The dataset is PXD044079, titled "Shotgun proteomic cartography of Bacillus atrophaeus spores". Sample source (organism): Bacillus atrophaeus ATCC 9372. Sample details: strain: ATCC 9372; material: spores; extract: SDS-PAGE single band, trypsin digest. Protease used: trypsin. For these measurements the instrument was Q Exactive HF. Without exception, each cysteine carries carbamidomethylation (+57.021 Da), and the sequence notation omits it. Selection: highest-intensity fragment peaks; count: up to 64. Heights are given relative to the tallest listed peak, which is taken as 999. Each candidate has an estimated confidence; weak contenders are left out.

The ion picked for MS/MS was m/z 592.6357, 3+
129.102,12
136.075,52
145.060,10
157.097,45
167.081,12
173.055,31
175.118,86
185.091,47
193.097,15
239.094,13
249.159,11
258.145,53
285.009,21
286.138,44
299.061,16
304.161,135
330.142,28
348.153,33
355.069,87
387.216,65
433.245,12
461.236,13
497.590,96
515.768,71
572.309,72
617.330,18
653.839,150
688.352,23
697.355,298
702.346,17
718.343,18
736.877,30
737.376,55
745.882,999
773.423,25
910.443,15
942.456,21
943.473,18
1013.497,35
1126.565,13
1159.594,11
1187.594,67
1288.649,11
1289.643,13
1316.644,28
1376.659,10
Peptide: DGIPSYLAADRLAEER (confidence 0.99)
Chemical formula: C76H122N22O27 | Error: +0.2 ppm | Matched intensity: 87% | Bond coverage: 10 of 15 | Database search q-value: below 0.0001 | Protein match: Leucine dehydrogenase (BATR1942_10345, A0ABM5LYN3) | Organism: Bacillus atrophaeus | Observed mass: 1774.885 Da | Order taken from the database: D1-G2, A8-D10, L12-E14
What each peak is: immonium Y at 136.075; a2 at 145.060; internal PS-CO at 157.097; internal PS-H2O at 167.081; b2 at 173.055; y1 at 175.118; internal PS at 185.091; a3 at 258.145; b3 at 286.138; y2 at 304.161; internal PSY-H2O at 330.142; internal PSY at 348.153; y6^2+ at 387.216; internal IPSY at 461.236; y13^3+ at 497.590; y9^2+ at 515.768; y10^2+ at 572.309; y5 at 617.330; y11^2+ at 653.839; y12-H2O^2+ at 688.352; y12^2+ at 697.355; b14^2+ at 736.877; y13-NH3^2+ at 737.376; y13^2+ at 745.882; y6 at 773.423; y8-NH3 at 942.456; y9-NH3 at 1013.497; y11-H2O at 1288.649; y11-NH3 at 1289.643